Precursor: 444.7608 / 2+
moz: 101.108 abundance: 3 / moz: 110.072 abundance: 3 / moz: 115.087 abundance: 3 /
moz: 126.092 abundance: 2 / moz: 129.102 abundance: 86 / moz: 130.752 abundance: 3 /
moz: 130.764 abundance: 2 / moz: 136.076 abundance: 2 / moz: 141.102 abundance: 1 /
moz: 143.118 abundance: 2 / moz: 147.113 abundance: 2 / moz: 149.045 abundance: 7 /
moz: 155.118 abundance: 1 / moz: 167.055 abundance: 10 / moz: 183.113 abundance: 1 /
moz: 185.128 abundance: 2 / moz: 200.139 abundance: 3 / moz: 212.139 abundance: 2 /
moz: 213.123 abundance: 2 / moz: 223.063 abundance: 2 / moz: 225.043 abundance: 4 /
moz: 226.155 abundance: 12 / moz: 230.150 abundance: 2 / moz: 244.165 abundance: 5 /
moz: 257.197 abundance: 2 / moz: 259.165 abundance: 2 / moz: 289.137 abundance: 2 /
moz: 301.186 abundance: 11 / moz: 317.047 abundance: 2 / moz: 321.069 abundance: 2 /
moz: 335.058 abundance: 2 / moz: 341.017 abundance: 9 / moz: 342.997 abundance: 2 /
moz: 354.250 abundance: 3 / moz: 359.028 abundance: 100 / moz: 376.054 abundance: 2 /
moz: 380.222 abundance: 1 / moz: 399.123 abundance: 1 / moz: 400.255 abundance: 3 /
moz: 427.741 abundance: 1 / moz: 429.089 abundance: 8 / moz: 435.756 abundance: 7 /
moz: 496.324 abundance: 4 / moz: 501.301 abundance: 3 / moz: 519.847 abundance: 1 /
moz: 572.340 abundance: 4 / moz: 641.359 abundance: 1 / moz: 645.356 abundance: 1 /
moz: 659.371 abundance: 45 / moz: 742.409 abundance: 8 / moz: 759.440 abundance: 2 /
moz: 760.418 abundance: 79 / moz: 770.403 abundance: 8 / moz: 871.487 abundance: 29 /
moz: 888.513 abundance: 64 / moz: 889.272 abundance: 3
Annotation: a1 at 101.108, y1-18 at 129.102, y1 at 147.113, b2-18 at 212.139, b2-17 at 213.123, y2-18 at 226.155, b2 at 230.150, y2 at 244.165, y3 at 301.186, y4 at 400.255, precursor-18(2+) at 435.756, y5 at 501.301, y6 at 572.340, y7-18 at 641.359, b7 at 645.356, y7 at 659.371, b8 at 742.409, y8 at 760.418, precursor at 888.513
Hits:
1. KTSATVGPK (confident)
Calculated mass: 887.5076 Da; Precursor error: -0.7 ppm; Share of listed intensity explained: 59%; Bond coverage: 8 of 8; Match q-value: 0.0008; Stretches of unproven order: none

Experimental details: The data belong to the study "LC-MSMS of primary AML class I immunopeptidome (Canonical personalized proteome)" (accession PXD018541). The material is from Homo sapiens. Experimental condition: material: leukemic blasts; clinical group: acute myeloid leukemia; extract: MHC class I peptides. Digestion: none; peptides measured without protease treatment. Spectra from Q Exactive HF.